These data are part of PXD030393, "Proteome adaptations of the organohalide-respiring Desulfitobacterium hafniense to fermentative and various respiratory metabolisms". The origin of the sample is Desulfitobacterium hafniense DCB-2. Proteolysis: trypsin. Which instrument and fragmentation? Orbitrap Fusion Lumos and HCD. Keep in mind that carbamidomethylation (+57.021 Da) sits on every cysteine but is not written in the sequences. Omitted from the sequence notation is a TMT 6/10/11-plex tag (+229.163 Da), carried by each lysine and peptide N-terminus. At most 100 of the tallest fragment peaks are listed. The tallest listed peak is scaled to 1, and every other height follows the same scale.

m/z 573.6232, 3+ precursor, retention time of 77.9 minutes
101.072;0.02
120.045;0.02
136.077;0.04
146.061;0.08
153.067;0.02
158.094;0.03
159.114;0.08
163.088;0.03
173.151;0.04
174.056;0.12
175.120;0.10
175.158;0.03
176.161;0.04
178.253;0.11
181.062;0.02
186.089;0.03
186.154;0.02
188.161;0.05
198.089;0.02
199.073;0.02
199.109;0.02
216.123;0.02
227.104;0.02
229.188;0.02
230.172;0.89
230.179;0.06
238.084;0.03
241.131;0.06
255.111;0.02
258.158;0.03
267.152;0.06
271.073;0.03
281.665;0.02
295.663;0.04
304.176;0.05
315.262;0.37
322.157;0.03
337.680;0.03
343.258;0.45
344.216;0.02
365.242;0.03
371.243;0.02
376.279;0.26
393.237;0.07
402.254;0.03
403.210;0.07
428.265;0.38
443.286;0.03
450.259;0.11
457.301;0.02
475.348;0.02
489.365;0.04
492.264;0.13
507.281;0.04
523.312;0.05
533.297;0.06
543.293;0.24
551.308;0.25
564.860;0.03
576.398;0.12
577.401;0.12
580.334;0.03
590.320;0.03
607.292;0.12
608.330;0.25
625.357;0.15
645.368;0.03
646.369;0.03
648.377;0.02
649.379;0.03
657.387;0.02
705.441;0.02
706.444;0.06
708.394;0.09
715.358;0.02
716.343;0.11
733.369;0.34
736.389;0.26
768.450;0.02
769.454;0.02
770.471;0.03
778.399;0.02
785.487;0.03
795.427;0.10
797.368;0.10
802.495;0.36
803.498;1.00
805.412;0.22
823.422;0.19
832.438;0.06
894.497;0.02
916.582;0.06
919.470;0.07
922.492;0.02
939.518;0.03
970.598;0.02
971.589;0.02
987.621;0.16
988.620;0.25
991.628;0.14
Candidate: YGTGQSVW[Trp->Kynurenin]DGIM[Oxidation]R
Match confidence: fairly confident
Modifications: oxidation to kynurenine on W8 and oxidation on M12
Elemental formula: C71[13C]4H116N19[15N]O24S
Cleavages seen: 11 of 12
Protein match: Adenosylhomocysteinase (ahcY, B8G010)
Position in protein: 198-210
Observed mass: 1717.848 Da
Residues whose order the peaks leave open: G10-I11
Identified fragments: 101.072 imm(Q), 136.077 imm(Y), 153.067 y(2)-NH3^2, 158.094 y(1)-NH3, 175.120 y(1), 230.172 intact tag, 258.158 y(2)-CH4SO, 322.157 y(2), 365.242 a(1), 371.243 y(3)-CH4SO, 393.237 b(1), 428.265 y(4)-CH4SO, 450.259 b(2), 492.264 y(4), 523.312 a(3), 533.297 b(3)-H2O, 543.293 y(5)-CH4SO, 551.308 b(3), 580.334 a(4), 590.320 b(4)-H2O, 607.292 y(5), 608.330 b(4), 708.394 a(5), 733.369 y(6)-CH4SO, 736.389 b(5), 795.427 a(6), 797.368 y(6), 805.412 b(6)-H2O, 823.422 b(6), 832.438 y(7)-CH4SO, 894.497 a(7), 919.470 y(8)-CH4SO, 922.492 b(7)